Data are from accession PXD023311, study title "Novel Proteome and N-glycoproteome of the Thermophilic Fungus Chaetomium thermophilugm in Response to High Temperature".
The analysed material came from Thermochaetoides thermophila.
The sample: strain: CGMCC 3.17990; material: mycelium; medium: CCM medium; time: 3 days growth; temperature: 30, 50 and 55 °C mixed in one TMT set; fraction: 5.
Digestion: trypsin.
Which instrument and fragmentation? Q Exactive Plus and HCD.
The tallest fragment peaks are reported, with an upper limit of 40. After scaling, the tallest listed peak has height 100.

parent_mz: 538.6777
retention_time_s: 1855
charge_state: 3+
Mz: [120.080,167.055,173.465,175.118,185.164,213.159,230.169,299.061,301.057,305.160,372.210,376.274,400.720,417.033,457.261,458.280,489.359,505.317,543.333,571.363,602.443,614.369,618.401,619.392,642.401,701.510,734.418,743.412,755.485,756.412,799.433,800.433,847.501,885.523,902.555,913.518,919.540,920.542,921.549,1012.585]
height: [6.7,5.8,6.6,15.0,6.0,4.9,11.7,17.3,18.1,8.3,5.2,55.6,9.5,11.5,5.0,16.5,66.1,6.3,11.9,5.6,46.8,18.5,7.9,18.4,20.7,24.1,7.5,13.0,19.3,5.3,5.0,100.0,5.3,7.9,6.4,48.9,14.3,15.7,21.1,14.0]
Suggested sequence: (tmt)-EIAAEGIVLLK(tmt) (near certain, 99%)
Modified residues: a TMT 6/10/11-plex tag on the N-terminus and a TMT 6/10/11-plex tag on K11 | Precursor error: -3.5 ppm | Matched intensity: 60% | Cleavages seen: 8 of 10 | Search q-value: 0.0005 | Precursor neutral mass: 1613.011 Da
Interpreted peaks: b6 800.433, y2 489.359, y1 376.274, b7 913.518, y3 602.443, y4 701.510, b4 614.369, b8 1012.585, b5 743.412, b3 543.333, whole tag 230.169, a7 885.523, IV-CO internal 185.164, IV internal 213.159
Likely interfering peptide: (tmt)-LDIAIFR (2+, m/z 538.84): y1 175.118, b2 458.280, b3 571.363, y5 619.392, b4 642.401, y6 734.418, b5 755.485, b6 902.555